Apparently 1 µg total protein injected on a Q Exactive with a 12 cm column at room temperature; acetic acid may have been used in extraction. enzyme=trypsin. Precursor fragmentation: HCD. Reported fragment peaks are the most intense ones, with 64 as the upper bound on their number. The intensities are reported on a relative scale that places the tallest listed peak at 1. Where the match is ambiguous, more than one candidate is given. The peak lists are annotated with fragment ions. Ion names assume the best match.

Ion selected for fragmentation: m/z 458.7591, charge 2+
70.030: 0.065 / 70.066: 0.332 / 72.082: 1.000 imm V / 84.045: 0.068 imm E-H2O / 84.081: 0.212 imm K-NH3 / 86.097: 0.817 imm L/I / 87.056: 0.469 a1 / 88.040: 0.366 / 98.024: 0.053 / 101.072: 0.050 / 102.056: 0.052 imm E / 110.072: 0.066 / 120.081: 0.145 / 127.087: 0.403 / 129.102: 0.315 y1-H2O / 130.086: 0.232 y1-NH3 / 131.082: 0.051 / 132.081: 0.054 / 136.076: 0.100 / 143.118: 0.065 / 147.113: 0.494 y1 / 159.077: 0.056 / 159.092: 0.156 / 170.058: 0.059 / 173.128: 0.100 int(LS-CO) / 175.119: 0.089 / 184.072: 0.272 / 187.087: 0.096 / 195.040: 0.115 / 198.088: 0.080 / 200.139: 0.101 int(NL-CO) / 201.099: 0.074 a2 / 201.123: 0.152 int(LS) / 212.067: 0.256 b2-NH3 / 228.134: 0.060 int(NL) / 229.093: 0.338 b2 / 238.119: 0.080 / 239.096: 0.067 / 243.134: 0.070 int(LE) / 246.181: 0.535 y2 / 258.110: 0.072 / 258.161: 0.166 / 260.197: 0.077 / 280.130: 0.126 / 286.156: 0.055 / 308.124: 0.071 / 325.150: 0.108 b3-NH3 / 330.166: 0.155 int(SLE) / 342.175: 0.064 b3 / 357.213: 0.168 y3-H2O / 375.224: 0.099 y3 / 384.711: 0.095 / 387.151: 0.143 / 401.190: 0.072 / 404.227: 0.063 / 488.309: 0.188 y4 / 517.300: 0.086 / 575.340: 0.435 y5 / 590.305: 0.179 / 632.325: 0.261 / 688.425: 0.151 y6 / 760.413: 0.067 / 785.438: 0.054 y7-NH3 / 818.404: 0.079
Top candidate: NNLSLEVK (0.99)
PTMs: none
Elemental formula: C39H69N11O14
Intensity explained: 60%
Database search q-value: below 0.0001
Stretches of unproven order: none